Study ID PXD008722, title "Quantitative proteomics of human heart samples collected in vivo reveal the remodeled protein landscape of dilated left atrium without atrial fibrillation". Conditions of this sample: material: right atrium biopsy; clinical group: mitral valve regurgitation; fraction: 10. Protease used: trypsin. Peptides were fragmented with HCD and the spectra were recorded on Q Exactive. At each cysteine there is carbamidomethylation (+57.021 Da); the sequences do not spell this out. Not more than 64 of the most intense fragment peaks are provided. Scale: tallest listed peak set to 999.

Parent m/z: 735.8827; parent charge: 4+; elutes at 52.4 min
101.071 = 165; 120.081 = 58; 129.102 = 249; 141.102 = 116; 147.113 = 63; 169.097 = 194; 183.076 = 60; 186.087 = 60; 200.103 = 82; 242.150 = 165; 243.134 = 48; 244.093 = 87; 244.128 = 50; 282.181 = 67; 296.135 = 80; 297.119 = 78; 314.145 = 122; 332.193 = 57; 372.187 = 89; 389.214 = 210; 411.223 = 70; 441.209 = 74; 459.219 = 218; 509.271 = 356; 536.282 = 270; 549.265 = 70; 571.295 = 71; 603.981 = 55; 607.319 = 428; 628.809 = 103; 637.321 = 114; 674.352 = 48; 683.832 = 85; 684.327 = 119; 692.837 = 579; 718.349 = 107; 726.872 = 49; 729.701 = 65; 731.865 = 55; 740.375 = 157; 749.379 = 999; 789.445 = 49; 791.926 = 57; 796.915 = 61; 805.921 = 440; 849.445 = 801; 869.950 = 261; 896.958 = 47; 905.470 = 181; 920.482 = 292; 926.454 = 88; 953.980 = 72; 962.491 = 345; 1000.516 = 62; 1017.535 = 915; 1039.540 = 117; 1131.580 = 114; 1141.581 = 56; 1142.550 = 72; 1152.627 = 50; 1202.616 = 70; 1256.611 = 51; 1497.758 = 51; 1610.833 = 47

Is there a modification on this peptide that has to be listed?
No, none to report.

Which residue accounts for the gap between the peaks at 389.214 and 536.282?
The residue mass of phenylalanine (F) is 147.068, which matches the gap of 147.068.

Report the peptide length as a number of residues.
Number of residues: 28.

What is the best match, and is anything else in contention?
{"KDQSPGKGTLEDQIIQANPALEAFGNAK": "99%"}

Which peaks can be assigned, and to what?
101.071 Q immonium | 120.081 F immonium | 129.102 y1-H2O | 141.102 int PA-CO | 147.113 y1 | 169.097 int PA | 186.087 int AN | 200.103 int QA | 242.150 int QI | 243.134 int LE | 244.093 int DQ | 244.128 b2 | 282.181 int PAL | 314.145 int QAN | 332.193 y3 | 372.187 b3 | 389.214 y4 | 411.223 int PALE | 441.209 b4-H2O | 459.219 b4 | 509.271 y10^2+ | 536.282 y5 | 571.295 b11^2+ | 603.981 b17^3+ | 607.319 y6 | 628.809 b12^2+ | 674.352 b19^3+ | 683.832 b13-H2O^2+ | 684.327 b13-NH3^2+ | 692.837 b13^2+ | 718.349 y7-H2O | 740.375 b14-H2O^2+ | 749.379 b14^2+ | 796.915 b15-H2O^2+ | 805.921 b15^2+ | 849.445 y8 | 869.950 b16^2+ | 896.958 b17-NH3^2+ | 905.470 b17^2+ | 920.482 y9 | 953.980 b18-NH3^2+ | 962.491 b18^2+ | 1000.516 y10-NH3 | 1017.535 y10 | 1131.580 y11 | 1141.581 b11 | 1202.616 y12 | 1256.611 b12 | 1497.758 b14 | 1610.833 b15

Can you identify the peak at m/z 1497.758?
m/z 1497.758 corresponds to b14, i.e. the first 14 residues (KDQSPGKGTLEDQI), charge 1+.